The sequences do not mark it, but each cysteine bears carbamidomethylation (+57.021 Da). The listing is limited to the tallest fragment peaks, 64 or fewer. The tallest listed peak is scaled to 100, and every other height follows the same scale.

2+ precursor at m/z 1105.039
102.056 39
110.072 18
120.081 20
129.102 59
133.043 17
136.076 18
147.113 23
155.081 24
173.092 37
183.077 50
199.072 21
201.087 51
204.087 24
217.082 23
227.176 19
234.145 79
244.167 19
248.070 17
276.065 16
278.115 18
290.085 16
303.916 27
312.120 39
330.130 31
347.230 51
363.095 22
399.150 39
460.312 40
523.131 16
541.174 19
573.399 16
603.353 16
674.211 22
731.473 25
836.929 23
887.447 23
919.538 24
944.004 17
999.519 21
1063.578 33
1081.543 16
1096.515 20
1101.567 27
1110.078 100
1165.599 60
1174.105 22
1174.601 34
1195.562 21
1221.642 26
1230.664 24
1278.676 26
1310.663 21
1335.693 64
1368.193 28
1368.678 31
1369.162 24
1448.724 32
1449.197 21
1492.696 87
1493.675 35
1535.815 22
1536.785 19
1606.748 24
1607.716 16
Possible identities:
1) TIKYWTAANSWGPWWGER (confidence 0.60)
2) M[+15.9949]PEKLQCESCKVNIELSK (confidence 0.05)
Neutral mass: 2208.063 Da
Fragment matches (first sequence):
102.056  imm. E
1096.515  prec-17(2+)
136.076  imm. Y
Likely interfering peptide: EAESCDCLQGFQLTHSLGGGTGSGMGTLLISK (3+), giving y1 147.113, b2 201.087, y2 234.145, b3 330.130, y3 347.230, y4 460.312, y5 573.399, y11 1063.578, y14 1278.676, y15 1335.693, y17 1535.815

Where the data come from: Origin (species): Mus musculus. The sample: genotype: wild type; health: healthy. Digestion was done with trypsin. The peptide ions were fragmented by HCD; the mass spectrometer was Q Exactive HF-X.